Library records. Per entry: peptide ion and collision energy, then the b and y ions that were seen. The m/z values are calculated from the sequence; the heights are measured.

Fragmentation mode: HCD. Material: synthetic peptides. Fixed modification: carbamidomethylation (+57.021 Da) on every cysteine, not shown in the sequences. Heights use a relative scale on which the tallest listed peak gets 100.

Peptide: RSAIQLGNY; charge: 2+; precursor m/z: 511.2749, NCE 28
182.081, 33 (y1)
278.664, 24 (b5²⁺)
296.124, 19 (y2)
315.178, 6 (b3)
335.206, 10 (b6²⁺)
353.146, 8 (y3)
363.716, 6 (b7²⁺)
428.262, 34 (b4)
466.230, 6 (y4)
556.320, 100 (b5)
594.288, 3 (y5)
669.404, 50 (b6)
726.426, 62 (b7)
778.409, 4 (y7)
840.469, 57 (b8)

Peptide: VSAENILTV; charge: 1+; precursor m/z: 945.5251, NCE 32
187.108, 7 (b2)
219.134, 8 (y2)
258.145, 8 (b3)
332.218, 4 (y3)
387.187, 26 (b4)
501.230, 72 (b5)
614.314, 100 (b6)
727.398, 13 (b7)
828.446, 4 (b8)

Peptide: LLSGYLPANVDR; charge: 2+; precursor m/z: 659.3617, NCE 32
175.119, 16 (y1)
227.175, 20 (b2)
290.146, 2 (y2)
314.207, 4 (b3)
336.177, 6 (y6²⁺)
371.229, 2 (b4)
392.719, 2 (y7²⁺)
503.257, 2 (y4)
534.292, 8 (b5)
574.294, 3 (y5)
647.376, 1 (b6)
671.347, 100 (y6)
784.431, 27 (y7)
947.495, 8 (y8)
1004.516, 16 (y9)
1091.548, 63 (y10)
1204.632, 3 (y11)

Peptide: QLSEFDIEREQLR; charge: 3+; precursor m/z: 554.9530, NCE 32
175.119, 9 (y1)
242.150, 3 (b2)
351.206, 8 (y5²⁺)
415.728, 4 (y6²⁺)
416.262, 6 (y3)
472.270, 29 (y7²⁺)
529.783, 20 (y8²⁺)
545.304, 2 (y4)
603.317, 60 (y9²⁺)
667.839, 20 (y10²⁺)
711.355, 100 (y11²⁺)
767.897, 9 (y12²⁺)

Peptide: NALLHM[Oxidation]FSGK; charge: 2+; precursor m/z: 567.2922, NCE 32
147.113, 18 (y1)
186.087, 100 (b2)
204.134, 21 (y2)
291.166, 25 (y3)
299.171, 98 (b3)
361.668, 30 (y6²⁺)
412.255, 4 (b4)
418.210, 22 (y7²⁺)
438.235, 28 (y4)
474.752, 36 (y8²⁺)
510.271, 24 (y9²⁺)
549.314, 8 (b5)
585.270, 42 (y5)
696.350, 5 (b6)
722.329, 79 (y6)
835.413, 53 (y7)
948.497, 25 (y8)
1019.534, 4 (y9)

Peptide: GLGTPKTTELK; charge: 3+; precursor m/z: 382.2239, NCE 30
147.113, 49 (y1)
171.113, 27 (b2)
228.134, 2 (b3)
260.197, 59 (y2)
360.219, 2 (y6²⁺)
389.239, 2 (y3)
408.745, 100 (y7²⁺)
459.269, 6 (y8²⁺)
487.779, 8 (y9²⁺)
490.287, 11 (y4)
591.335, 56 (y5)
719.430, 28 (y6)
816.483, 39 (y7)

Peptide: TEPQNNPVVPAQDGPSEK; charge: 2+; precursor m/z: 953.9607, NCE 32
231.098, 3 (b2)
276.155, 1 (y2)
460.240, 4 (y4)
517.262, 23 (y5)
570.252, 2 (b5)
632.289, 7 (y6)
684.295, 4 (b6)
760.347, 4 (y7)
831.384, 3 (y8)
838.916, 17 (y16²⁺)
928.437, 100 (y9)
979.484, 3 (b9)
1027.505, 20 (y10)
1126.574, 5 (y11)
1223.627, 45 (y12)
1337.670, 6 (y13)
1451.713, 6 (y14)

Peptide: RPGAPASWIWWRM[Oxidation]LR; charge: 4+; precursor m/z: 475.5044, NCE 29
175.119, 4 (y1)
240.140, 17 (b5²⁺)
254.161, 2 (b2)
275.658, 2 (b6²⁺)
296.173, 1 (y4²⁺)
311.183, 14 (b3)
319.174, 3 (b7²⁺)
382.220, 100 (b4)
389.213, 8 (y5²⁺)
412.214, 3 (b8²⁺)
479.272, 5 (b5)
482.253, 37 (y6²⁺)
506.599, 15 (y11³⁺)
538.795, 52 (y7²⁺)
550.310, 23 (b6)
631.834, 31 (y8²⁺)
637.342, 18 (b7)
675.350, 65 (y9²⁺)
710.869, 27 (y10²⁺)
759.395, 9 (y11²⁺)
823.421, 6 (b8)